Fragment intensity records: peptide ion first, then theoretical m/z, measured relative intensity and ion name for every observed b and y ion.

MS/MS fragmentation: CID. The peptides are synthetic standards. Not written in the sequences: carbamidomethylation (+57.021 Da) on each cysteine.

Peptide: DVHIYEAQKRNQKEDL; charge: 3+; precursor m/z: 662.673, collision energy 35
(215.10; 1) [b2]
(233.13; 1) [b4^2+]
(247.13; 1) [y2]
(252.64; 1) [y4^2+]
(352.16; 23) [b3]
(376.17; 1) [y3]
(379.18; 1) [b6^2+]
(451.74; 1) [y7^2+]
(465.25; 8) [b4]
(504.27; 3) [y4]
(515.79; 2) [y8^2+]
(579.81; 2) [y9^2+]
(615.33; 11) [y10^2+]
(620.83; 2) [b10^2+]
(628.31; 8) [b5]
(632.33; 1) [y5]
(677.85; 1) [b11^2+]
(679.85; 8) [y11^2+]
(746.37; 2) [y6]
(757.35; 4) [b6]
(761.39; 100) [y12^2+]
(805.92; 12) [b13^2+]
(817.93; 94) [y13^2+]
(828.39; 1) [b7]
(870.44; 4) [b14^2+]
(886.46; 29) [y14^2+]
(902.47; 2) [y7]
(927.96; 2) [b15^2+]
(956.45; 1) [b8]
(1030.56; 1) [y8]
(1084.54; 1) [b9]
(1158.62; 1) [y9]
(1229.66; 1) [y10]
(1240.64; 1) [b10]
(1354.69; 1) [b11]
(1358.70; 1) [y11]
(1521.77; 1) [y12]

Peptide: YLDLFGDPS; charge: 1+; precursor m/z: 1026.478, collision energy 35
(318.13; 1) [y3]
(375.15; 1) [y4]
(392.18; 4) [b3]
(505.27; 5) [b4]
(522.22; 4) [y5]
(635.30; 4) [y6]
(652.33; 12) [b5]
(709.36; 4) [b6]
(750.33; 1) [y7]
(824.38; 100) [b7]
(863.41; 4) [y8]
(921.44; 37) [b8]

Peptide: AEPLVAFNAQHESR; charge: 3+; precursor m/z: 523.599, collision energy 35
(175.12; 1) [y1]
(201.09; 7) [b2]
(262.15; 1) [y2]
(264.63; 1) [y4^2+]
(298.14; 1) [b3]
(328.66; 1) [y5^2+]
(364.18; 1) [y6^2+]
(391.19; 1) [y3]
(411.22; 1) [b4]
(421.20; 1) [y7^2+]
(494.73; 3) [y8^2+]
(510.29; 1) [b5]
(528.25; 1) [y4]
(530.25; 2) [y9^2+]
(579.79; 4) [y10^2+]
(581.33; 1) [b6]
(589.80; 1) [b11^2+]
(636.33; 2) [y11^2+]
(654.32; 1) [b12^2+]
(656.31; 1) [y5]
(684.85; 100) [y12^2+]
(697.84; 1) [b13^2+]
(727.35; 1) [y6]
(728.40; 1) [b7]
(749.38; 1) [y13^2+]
(841.39; 1) [y7]
(842.44; 1) [b8]
(913.48; 1) [b9]
(988.46; 1) [y8]
(1041.54; 1) [b10]
(1059.50; 1) [y9]

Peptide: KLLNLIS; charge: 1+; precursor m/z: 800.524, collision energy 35
(242.19; 1) [b2]
(332.22; 1) [y3]
(355.27; 5) [b3]
(446.26; 1) [y4]
(469.31; 5) [b4]
(559.34; 1) [y5]
(582.40; 30) [b5]
(672.43; 1) [y6]
(695.48; 100) [b6]

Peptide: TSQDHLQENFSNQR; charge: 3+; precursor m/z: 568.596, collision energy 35
(175.12; 3) [y1]
(189.09; 6) [b2]
(209.11; 1) [y3^2+]
(252.63; 3) [y4^2+]
(285.12; 1) [b5^2+]
(303.18; 5) [y2]
(317.15; 5) [b3]
(326.16; 6) [y5^2+]
(341.66; 3) [b6^2+]
(383.19; 7) [y6^2+]
(405.69; 10) [b7^2+]
(417.22; 20) [y3]
(432.17; 2) [b4]
(447.71; 9) [y7^2+]
(470.21; 17) [b8^2+]
(504.25; 100) [y4]
(511.74; 5) [y8^2+]
(527.23; 42) [b9^2+]
(569.23; 1) [b5]
(600.77; 70) [b10^2+]
(636.81; 10) [y10^2+]
(644.28; 8) [b11^2+]
(651.32; 30) [y5]
(682.32; 6) [b6]
(701.31; 5) [b12^2+]
(765.33; 18) [b13^2+]
(765.36; 18) [y6]
(801.87; 9) [y13^2+]
(810.37; 16) [b7]
(894.41; 11) [y7]
(939.42; 8) [b8]
(1053.46; 5) [b9]
(1200.53; 1) [b10]

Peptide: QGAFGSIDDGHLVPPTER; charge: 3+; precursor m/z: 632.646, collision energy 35
(186.09; 1) [b2]
(251.63; 1) [y4^2+]
(257.12; 3) [b3]
(300.16; 11) [y5^2+]
(304.16; 1) [y2]
(349.70; 1) [y6^2+]
(404.19; 2) [b4]
(405.21; 1) [y3]
(406.24; 1) [y7^2+]
(461.21; 1) [b5]
(502.26; 5) [y4]
(503.28; 24) [y9^2+]
(543.24; 3) [b11^2+]
(548.25; 3) [b6]
(560.79; 16) [y10^2+]
(599.31; 100) [y5]
(599.78; 100) [b12^2+]
(618.30; 22) [y11^2+]
(649.31; 5) [b13^2+]
(661.33; 1) [b7]
(674.85; 20) [y12^2+]
(697.84; 1) [b14^2+]
(698.38; 22) [y6]
(718.36; 27) [y13^2+]
(746.87; 84) [y14^2+]
(776.36; 2) [b8]
(811.47; 9) [y7]
(820.41; 39) [y15^2+]
(855.93; 13) [y16^2+]
(861.41; 1) [b17^2+]
(884.44; 4) [y17^2+]
(891.38; 3) [b9]
(948.41; 1) [b10]
(948.53; 1) [y8]
(1005.55; 1) [y9]
(1085.46; 1) [b11]
(1120.57; 1) [y10]
(1235.60; 1) [y11]
(1297.62; 1) [b13]

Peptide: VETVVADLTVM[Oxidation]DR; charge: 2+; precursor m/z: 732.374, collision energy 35
(229.12; 4) [b2]
(290.15; 6) [y2]
(330.17; 7) [b3]
(429.23; 14) [b4]
(437.18; 29) [y3]
(468.73; 1) [y8^2+]
(518.26; 4) [y9^2+]
(528.30; 18) [b5]
(536.25; 45) [y4]
(567.79; 1) [y10^2+]
(599.34; 16) [b6]
(618.32; 13) [y11^2+]
(637.30; 62) [y5]
(682.84; 3) [y12^2+]
(714.37; 32) [b7]
(750.38; 23) [y6]
(827.45; 21) [b8]
(865.41; 61) [y7]
(928.50; 15) [b9]
(936.45; 100) [y8]
(1027.57; 6) [b10]
(1035.51; 63) [y9]
(1134.58; 9) [y10]
(1174.60; 6) [b11]
(1235.63; 13) [y11]
(1289.63; 5) [b12]
(1364.67; 1) [y12]

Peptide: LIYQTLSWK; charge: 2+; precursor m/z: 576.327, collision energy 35
(227.18; 20) [b2]
(317.68; 1) [y5^2+]
(333.19; 4) [y2]
(390.24; 4) [b3]
(420.22; 20) [y3]
(463.24; 26) [y7^2+]
(518.30; 4) [b4]
(519.78; 2) [y8^2+]
(533.31; 6) [y4]
(619.34; 3) [b5]
(634.36; 12) [y5]
(732.43; 10) [b6]
(762.41; 13) [y6]
(819.46; 2) [b7]
(925.48; 100) [y7]
(1005.54; 2) [b8]
(1038.56; 2) [y8]